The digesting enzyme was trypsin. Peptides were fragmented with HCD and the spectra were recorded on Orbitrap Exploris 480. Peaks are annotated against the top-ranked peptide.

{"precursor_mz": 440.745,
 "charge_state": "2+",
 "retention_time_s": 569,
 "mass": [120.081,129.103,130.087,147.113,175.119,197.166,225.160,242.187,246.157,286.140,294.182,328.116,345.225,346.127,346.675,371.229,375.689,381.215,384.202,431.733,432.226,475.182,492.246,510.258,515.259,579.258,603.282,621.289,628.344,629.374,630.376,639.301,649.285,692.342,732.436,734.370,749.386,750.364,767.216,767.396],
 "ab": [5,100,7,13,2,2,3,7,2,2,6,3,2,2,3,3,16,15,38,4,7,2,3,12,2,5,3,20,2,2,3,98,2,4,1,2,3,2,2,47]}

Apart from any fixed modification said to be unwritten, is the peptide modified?
No, none to report.

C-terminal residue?
Lysine, i.e. K.

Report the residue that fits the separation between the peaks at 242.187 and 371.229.
Measured gap 129.042 versus residue mass 129.043: a match to glutamate (E).

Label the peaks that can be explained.
120.081 immonium F, 129.103 y(1)-H2O, 130.087 y(1)-NH3, 147.113 y(1), 225.160 b(2)-NH3, 242.187 b(2), 294.182 y(2), 328.116 int EES-H2O, 346.127 int EES, 371.229 b(3), 375.689 y(6)-NH3++, 381.215 y(3), 384.202 y(6)++, 492.246 y(4)-H2O, 510.258 y(4), 621.289 y(5)-H2O, 639.301 y(5), 734.370 b(6), 749.386 y(6)-H2O, 750.364 y(6)-NH3, 767.396 y(6)

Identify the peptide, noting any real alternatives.
LKEESFK
Confidence: very high, 99%

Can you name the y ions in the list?
y1, y2, y3, y4, y5 and y6.

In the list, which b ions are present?
b2, b3 and b6.

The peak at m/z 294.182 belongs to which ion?
The ion observed at m/z 294.182 is y(2). It represents the last 2 residues (FK), charge 1+.

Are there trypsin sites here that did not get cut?
Yes, 1; the enzyme did not cut after K2.